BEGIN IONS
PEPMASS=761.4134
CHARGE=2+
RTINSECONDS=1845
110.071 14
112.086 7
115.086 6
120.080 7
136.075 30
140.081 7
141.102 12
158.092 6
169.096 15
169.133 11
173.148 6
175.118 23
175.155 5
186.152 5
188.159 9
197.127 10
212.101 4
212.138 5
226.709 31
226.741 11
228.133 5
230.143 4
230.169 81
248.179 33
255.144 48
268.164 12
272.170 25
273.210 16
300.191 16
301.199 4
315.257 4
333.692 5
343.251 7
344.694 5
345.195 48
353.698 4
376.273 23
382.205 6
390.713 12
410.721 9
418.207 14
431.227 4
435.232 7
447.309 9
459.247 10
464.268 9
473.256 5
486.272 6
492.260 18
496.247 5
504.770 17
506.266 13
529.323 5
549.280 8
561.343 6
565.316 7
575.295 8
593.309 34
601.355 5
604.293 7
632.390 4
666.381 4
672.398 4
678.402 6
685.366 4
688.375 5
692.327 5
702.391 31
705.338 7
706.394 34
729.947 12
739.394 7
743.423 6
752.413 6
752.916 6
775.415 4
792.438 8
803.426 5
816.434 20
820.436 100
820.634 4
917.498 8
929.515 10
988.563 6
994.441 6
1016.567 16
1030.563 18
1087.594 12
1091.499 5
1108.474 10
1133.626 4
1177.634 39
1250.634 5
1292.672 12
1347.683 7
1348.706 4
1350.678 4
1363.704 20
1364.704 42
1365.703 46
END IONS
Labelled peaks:
y1 +R: 175.118
y2 +P: 272.170
y3 +Y: 435.232
y4 +A: 506.266
y6 +PV: 702.391
y7 +N: 816.434
y8 +L: 929.515
y9 +T: 1030.563
y10 +F: 1177.634
b1 +(tmt)-D: 345.195
b2 +F: 492.260
b3 +T: 593.309
b4 +L: 706.394
b5 +N: 820.436
b6 +P: 917.498
b7 +V: 1016.567
b8 +A: 1087.594
y1-NH3: 158.092
y2-NH3: 255.144
y3-NH3: 418.207
y6-NH3: 685.366
b3-H2O: 575.295
b4-H2O: 688.375
a2: 464.268
a3: 565.316
a4: 678.402
a5: 792.438
a7: 988.563
prec-H2O++: 752.413
internal PV-CO: 169.133
internal PV: 197.127
internal NP: 212.101
internal LN: 228.133
internal PVA: 268.164
internal NPVA: 382.205
internal PVAY: 431.227
imm. R-NH3: 112.086
imm. F: 120.080
imm. Y: 136.075
tag ion: 230.169
prec-H2O++ M+1: 752.916
Hits: {"(tmt)-DFTLNPVAYPR": "high"}
PTMs: a TMT 6/10/11-plex tag on the N-terminus | Elemental formula: C68[13C]4H109N16[15N]O19 | Calculated mass: 1520.8190 Da | Error: -4.4 ppm | Explained intensity: 57% | Bonds covered: 10 of 10 | Neutral mass: 1520.812 Da | Residues the ladder does not order: none

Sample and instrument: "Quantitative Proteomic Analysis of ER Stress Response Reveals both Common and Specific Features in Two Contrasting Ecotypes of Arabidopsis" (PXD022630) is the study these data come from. The material is from Arabidopsis thaliana. Conditions of this sample: material: whole seedlings. enzyme=trypsin. Acquired on Q Exactive with HCD.